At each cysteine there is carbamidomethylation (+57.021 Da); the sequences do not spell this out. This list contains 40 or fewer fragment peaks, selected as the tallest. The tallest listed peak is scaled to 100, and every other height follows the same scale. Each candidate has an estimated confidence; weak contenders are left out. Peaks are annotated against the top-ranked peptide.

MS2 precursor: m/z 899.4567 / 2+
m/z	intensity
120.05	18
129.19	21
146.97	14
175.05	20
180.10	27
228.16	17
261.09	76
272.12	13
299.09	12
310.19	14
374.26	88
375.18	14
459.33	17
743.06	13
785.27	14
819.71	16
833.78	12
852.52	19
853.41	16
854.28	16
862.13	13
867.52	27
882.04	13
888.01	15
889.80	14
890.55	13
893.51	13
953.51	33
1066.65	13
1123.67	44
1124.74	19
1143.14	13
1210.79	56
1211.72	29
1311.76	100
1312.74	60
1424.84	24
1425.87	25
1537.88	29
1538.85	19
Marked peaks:
261.09,b2
374.26,y3 or b3
459.33,a4
852.52,y7
953.51,y8
1066.65,y9
1123.67,y10
1124.74,y10 13C
1210.79,y11
1211.72,y11 13C
1311.76,y12
1312.74,y12 13C
1424.84,y13 or b13
1537.88,y14
1538.85,y14 13C
Proposed peptide: LM(+15.99)LITSGLTYEADAQR, probability 99%
Modifications: oxidation on M2 | Chemical formula: C77H128N20O27S | Calculated mass: 1796.8979 Da | Mass error: +0.6 ppm | Matched intensity: 61% | Backbone bonds with an ion: 7 of 15 | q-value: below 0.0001 | Source protein: Corepressor complex CRC230 (CRC230, S8EVD3) | Position in protein: 901-916 | Species: Toxoplasma gondii | Precursor neutral mass: 1796.899 Da

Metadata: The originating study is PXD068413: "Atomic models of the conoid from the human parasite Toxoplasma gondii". Species: Toxoplasma gondii. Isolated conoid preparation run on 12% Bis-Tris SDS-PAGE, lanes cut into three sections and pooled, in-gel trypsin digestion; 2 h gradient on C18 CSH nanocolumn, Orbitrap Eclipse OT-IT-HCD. Protein cleavage by trypsin. Measurements were performed with Orbitrap Eclipse as the instrument. Fragments were measured at unit resolution, so match them within 0.5 m/z.